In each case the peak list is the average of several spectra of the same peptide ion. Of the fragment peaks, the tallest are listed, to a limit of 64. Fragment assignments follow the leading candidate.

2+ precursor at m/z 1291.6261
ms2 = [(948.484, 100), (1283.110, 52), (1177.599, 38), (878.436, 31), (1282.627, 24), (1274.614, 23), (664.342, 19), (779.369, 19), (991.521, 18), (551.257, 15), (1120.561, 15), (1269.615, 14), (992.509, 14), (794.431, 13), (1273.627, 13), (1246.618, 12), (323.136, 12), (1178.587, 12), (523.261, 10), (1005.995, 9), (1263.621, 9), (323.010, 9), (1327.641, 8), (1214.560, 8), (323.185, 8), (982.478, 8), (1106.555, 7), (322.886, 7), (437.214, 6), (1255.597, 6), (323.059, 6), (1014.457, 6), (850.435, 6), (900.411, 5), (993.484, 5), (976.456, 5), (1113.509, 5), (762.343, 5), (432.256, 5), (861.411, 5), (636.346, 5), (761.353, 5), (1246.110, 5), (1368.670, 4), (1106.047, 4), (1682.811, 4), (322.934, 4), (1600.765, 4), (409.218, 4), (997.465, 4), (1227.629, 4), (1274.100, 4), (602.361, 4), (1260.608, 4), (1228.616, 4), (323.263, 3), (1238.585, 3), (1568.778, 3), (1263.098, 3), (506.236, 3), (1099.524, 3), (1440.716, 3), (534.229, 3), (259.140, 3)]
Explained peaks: y4 (432.256), y6 (602.361), y9 (982.478), y10 (1113.509), y11 (1214.560), y12 (1327.641), y13 (1440.716), y14 (1568.778), y15 (1682.811), y17++ (948.484), y18++ (1005.995), b9 (900.411), b10 (1014.457), b12 (1255.597), b13 (1368.670), b15 (1600.765), y2-NH3 (259.140), b12-NH3 (1238.585), precursor-H2O++ (1282.627), precursor-NH3++ (1283.110)
Candidate peptides: {"ASVQGEDGRNQILTMGC[Carbamidomethyl]YGIGVTR": "90%"}
Monoisotopic mass: 2581.2377 Da | Matched intensity: 39% | From protein: Proline--tRNA ligase (proS, P16659) | Position in protein: 427-450 | Taxon: Escherichia coli | Order not shown by the fragments: A1-E6, G8-R9, G16-Y18, G19-I20, G21-R24

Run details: Source organism: Escherichia coli. The technique used to fragment the peptides was HCD.